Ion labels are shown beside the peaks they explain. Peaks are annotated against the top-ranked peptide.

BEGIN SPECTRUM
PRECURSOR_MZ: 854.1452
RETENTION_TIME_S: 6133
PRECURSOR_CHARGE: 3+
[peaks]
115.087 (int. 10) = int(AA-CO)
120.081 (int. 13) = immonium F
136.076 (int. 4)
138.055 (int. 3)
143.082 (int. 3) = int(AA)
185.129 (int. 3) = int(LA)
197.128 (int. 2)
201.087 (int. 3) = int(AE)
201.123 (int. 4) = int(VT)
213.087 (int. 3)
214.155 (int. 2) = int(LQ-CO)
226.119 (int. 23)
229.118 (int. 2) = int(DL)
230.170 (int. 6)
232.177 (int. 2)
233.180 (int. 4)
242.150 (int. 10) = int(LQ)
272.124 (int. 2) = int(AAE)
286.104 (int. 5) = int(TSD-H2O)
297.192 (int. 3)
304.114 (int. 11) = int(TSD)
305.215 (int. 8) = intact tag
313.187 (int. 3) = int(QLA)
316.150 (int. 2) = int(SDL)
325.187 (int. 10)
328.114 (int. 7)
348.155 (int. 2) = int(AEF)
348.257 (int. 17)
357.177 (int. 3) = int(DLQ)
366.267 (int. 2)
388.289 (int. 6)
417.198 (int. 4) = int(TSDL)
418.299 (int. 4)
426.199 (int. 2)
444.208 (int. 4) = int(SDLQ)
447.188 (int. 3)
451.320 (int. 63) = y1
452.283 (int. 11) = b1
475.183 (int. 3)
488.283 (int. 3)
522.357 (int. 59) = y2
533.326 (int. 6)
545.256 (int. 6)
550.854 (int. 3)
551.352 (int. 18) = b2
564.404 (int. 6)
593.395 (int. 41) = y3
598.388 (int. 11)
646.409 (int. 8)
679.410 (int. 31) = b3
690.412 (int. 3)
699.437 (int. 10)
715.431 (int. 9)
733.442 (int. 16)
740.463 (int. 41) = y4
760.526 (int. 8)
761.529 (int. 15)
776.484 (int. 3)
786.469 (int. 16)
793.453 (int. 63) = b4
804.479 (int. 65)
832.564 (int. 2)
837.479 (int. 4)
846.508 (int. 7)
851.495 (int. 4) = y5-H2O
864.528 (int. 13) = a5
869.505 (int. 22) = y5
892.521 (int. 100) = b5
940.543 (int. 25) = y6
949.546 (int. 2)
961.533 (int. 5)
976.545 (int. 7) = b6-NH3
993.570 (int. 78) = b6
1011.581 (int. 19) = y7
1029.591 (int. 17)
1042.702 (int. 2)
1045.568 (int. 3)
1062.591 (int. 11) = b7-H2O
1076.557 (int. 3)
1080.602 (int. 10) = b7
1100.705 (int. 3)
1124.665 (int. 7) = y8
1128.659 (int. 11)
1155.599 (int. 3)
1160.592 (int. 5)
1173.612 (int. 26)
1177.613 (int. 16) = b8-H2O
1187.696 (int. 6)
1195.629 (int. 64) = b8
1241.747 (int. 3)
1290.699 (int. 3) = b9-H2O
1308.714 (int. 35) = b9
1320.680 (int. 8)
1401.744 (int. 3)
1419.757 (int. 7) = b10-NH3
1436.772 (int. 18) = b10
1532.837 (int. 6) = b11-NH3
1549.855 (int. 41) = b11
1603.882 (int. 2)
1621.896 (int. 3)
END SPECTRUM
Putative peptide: [TMTpro]-FVQNVTSDLQLAAEFAAK[TMTpro] 0.99
Chemical formula: C104[13C]14H188N24[15N]4O34; Calculated mass: 2559.4194 Da; Error: -2.2 ppm; Intensity explained: 69%; Backbone bonds with an ion: 17 of 17

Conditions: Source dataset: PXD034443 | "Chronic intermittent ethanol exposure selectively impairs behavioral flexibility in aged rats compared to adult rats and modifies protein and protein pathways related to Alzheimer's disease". Species of origin: Rattus norvegicus. Sample details: material: hippocampus; time: aged (70 weeks old at start); tmt mix: ethanol gavage and water gavage rats; fraction: 8. Enzyme: trypsin. Instrument of acquisition: Q Exactive HF.